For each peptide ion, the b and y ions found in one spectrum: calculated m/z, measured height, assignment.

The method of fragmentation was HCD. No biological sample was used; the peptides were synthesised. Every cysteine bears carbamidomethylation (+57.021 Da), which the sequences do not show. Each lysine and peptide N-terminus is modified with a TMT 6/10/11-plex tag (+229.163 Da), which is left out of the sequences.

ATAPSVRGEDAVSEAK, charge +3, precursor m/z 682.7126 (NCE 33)
mass:301.207 | y:11 | label:b1
mass:376.276 | y:9 | label:y1
mass:402.255 | y:6 | label:b2
mass:447.313 | y:17 | label:y2
mass:456.777 | y:10 | label:b7^2
mass:473.292 | y:14 | label:b3
mass:549.809 | y:10 | label:b9^2
mass:576.355 | y:7 | label:y3
mass:607.322 | y:100 | label:b10^2
mass:642.841 | y:7 | label:b11^2
mass:657.377 | y:5 | label:b5
mass:663.387 | y:20 | label:y4
mass:692.375 | y:5 | label:b12^2
mass:735.891 | y:2 | label:b13^2
mass:756.445 | y:7 | label:b6
mass:762.456 | y:7 | label:y5
mass:787.423 | y:13 | label:y13^2
mass:800.412 | y:14 | label:b14^2
mass:822.941 | y:9 | label:y14^2
mass:833.493 | y:40 | label:y6
mass:835.931 | y:8 | label:b15^2
mass:873.465 | y:21 | label:y15^2
mass:948.520 | y:5 | label:y7
mass:1134.584 | y:6 | label:y9

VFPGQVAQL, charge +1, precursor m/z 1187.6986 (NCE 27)
mass:260.160 | y:1 | label:y2
mass:329.239 | y:32 | label:b1
mass:430.266 | y:2 | label:y4
mass:476.307 | y:100 | label:b2
mass:573.360 | y:5 | label:b3
mass:615.346 | y:1 | label:y6
mass:630.381 | y:11 | label:b4
mass:712.399 | y:96 | label:y7
mass:758.440 | y:58 | label:b5
mass:857.508 | y:79 | label:b6
mass:859.467 | y:75 | label:y8
mass:928.545 | y:56 | label:b7
mass:1056.604 | y:58 | label:b8

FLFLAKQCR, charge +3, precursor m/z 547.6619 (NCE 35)
mass:175.119 | y:55 | label:y1
mass:335.150 | y:7 | label:y2
mass:377.239 | y:43 | label:b1
mass:410.737 | y:5 | label:y4^2
mass:446.255 | y:9 | label:y5^2
mass:463.208 | y:7 | label:y3
mass:490.323 | y:53 | label:b2
mass:502.797 | y:12 | label:y6^2
mass:576.331 | y:39 | label:y7^2
mass:589.889 | y:100 | label:b6^2
mass:632.873 | y:74 | label:y8^2
mass:637.391 | y:66 | label:b3
mass:653.918 | y:60 | label:b7^2
mass:733.933 | y:49 | label:b8^2
mass:750.475 | y:23 | label:b4
mass:820.466 | y:3 | label:y4
mass:821.512 | y:6 | label:b5
mass:891.503 | y:5 | label:y5
mass:1004.587 | y:3 | label:y6
mass:1151.656 | y:4 | label:y7

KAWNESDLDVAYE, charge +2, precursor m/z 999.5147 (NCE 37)
mass:148.060 | y:2 | label:y1
mass:311.124 | y:6 | label:y2
mass:587.428 | y:6 | label:b1
mass:587.835 | y:5 | label:b6^2
mass:645.348 | y:48 | label:b7^2
mass:658.465 | y:3 | label:b2
mass:701.890 | y:7 | label:b8^2
mass:759.404 | y:100 | label:b9^2
mass:808.938 | y:6 | label:b10^2
mass:844.456 | y:2 | label:b11^2
mass:958.587 | y:2 | label:b4
mass:1087.630 | y:2 | label:b5
mass:1289.689 | y:3 | label:b7
mass:1517.800 | y:3 | label:b9

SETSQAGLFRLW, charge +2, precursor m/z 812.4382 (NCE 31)
mass:205.097 | y:7 | label:y1
mass:317.202 | y:15 | label:b1
mass:318.181 | y:9 | label:y2
mass:446.245 | y:33 | label:b2
mass:474.282 | y:6 | label:y3
mass:547.292 | y:16 | label:b3
mass:621.351 | y:9 | label:y4
mass:634.325 | y:11 | label:b4
mass:653.851 | y:100 | label:b10^2
mass:710.393 | y:53 | label:b11^2
mass:762.383 | y:29 | label:b5
mass:791.456 | y:23 | label:y6
mass:833.420 | y:30 | label:b6
mass:862.493 | y:23 | label:y7
mass:890.442 | y:51 | label:b7
mass:990.552 | y:14 | label:y8
mass:1003.526 | y:45 | label:b8
mass:1077.584 | y:23 | label:y9
mass:1150.594 | y:18 | label:b9
mass:1178.632 | y:41 | label:y10
mass:1307.674 | y:21 | label:y11

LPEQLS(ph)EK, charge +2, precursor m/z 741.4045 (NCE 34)
mass:343.254 | y:100 | label:b1
mass:376.276 | y:23 | label:y1
mass:440.307 | y:2 | label:b2
mass:505.318 | y:12 | label:y2
mass:569.350 | y:10 | label:b3
mass:697.408 | y:10 | label:b4
mass:810.492 | y:4 | label:b5
mass:1139.555 | y:3 | label:y7

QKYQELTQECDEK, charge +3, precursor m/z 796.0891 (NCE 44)
mass:358.229 | y:47 | label:b1
mass:376.276 | y:67 | label:y1
mass:439.779 | y:28 | label:b3^2
mass:503.808 | y:72 | label:b4^2
mass:505.318 | y:79 | label:y2
mass:568.329 | y:100 | label:b5^2
mass:620.345 | y:23 | label:y3
mass:624.871 | y:24 | label:b6^2
mass:675.395 | y:11 | label:b7^2
mass:715.487 | y:15 | label:b2
mass:780.376 | y:29 | label:y4
mass:803.946 | y:3 | label:b9^2
mass:878.550 | y:10 | label:b3
mass:909.419 | y:15 | label:y5
mass:1006.609 | y:10 | label:b4
mass:1037.477 | y:4 | label:y6
mass:1135.651 | y:12 | label:b5
mass:1138.525 | y:5 | label:y7
mass:1251.609 | y:3 | label:y8